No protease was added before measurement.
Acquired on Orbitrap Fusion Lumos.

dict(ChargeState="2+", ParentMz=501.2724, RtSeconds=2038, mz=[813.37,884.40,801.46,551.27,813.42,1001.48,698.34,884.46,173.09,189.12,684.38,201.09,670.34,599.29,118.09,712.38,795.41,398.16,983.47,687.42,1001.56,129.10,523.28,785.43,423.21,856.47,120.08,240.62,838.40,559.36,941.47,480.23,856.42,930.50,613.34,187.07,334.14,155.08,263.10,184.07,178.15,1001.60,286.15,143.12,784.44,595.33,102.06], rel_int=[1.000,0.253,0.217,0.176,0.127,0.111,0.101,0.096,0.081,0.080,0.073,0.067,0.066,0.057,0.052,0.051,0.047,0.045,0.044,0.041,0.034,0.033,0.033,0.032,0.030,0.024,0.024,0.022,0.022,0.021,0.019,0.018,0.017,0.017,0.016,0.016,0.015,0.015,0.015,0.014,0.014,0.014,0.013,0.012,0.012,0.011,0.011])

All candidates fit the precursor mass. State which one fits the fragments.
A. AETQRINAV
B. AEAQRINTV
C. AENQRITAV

C
b and y ions matched: 7 for A, 5 for B and 11 for C.

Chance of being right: 99%
What each peak is:
801.46: y7
813.42: b7
884.46: b8
173.09: a2
189.12: y2
684.38: a6
201.09: b2
599.29: b5
118.09: y1
712.38: b6
795.41: b7-H2O
687.42: y6
785.43: a7
856.47: a8
559.36: y5
930.50: y8
784.44: y7-NH3
102.06: imm(E)
Apparently also in the isolation window: REHGAFDAV, charge 2, m/z 501.24; its peaks: b2 286.15, b3 423.21, b4 480.23, b5 551.27, b6 698.34, b7 813.37, b8 884.40